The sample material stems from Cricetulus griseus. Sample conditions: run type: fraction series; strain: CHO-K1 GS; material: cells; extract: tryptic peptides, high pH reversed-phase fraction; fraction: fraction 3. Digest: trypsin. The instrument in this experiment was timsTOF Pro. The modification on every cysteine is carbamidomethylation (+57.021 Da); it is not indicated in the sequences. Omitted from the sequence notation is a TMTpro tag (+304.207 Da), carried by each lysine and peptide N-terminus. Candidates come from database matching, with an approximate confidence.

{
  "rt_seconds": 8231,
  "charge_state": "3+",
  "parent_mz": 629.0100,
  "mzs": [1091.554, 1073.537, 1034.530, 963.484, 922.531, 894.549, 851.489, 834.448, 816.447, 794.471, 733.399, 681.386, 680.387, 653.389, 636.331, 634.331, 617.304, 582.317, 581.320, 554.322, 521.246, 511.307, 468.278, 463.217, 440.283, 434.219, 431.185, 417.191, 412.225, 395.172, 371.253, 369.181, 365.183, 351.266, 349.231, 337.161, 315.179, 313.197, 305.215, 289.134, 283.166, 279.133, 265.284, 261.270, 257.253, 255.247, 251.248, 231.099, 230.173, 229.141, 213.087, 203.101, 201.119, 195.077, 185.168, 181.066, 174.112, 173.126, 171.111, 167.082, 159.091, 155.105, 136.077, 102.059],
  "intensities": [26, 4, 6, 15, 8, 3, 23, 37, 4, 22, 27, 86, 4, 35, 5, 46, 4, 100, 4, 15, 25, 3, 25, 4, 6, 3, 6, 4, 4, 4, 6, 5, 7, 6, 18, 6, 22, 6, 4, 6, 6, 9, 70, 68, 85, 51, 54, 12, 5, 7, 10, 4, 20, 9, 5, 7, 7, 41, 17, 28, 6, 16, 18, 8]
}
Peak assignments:
m/z 136.077: immonium Y
m/z 171.111: int LG
m/z 203.101: int ET-CO
m/z 213.087: int ET-H2O
m/z 231.099: int ET
m/z 289.134: y2-NH3
m/z 305.215: intact tag
m/z 417.191: y3-NH3
m/z 434.219: y3
m/z 440.283: a1
m/z 468.278: b1
m/z 521.246: y4
m/z 554.322: a2
m/z 582.317: b2
m/z 617.304: y5-NH3
m/z 634.331: y5
m/z 653.389: a3
m/z 681.386: b3
m/z 733.399: y6
m/z 794.471: b4
m/z 816.447: y7-H2O
m/z 834.448: y7
m/z 851.489: b5
m/z 922.531: b6
m/z 963.484: y8
m/z 1034.530: y9
m/z 1073.537: y10-H2O
m/z 1091.554: y10
Ranked matches:
1. YNVLGAETVLSQMR (confident, 99%)
Formula: C76[13C]7H138N20[15N]2O25S
Theoretical neutral mass: 1884.0100 Da
Mass error: -1.0 ppm
Share of listed intensity explained: 49%
Backbone bonds with an ion: 11 of 13
Observed mass: 1884.008 Da
Order not fixed by the main ion series: Q12-R14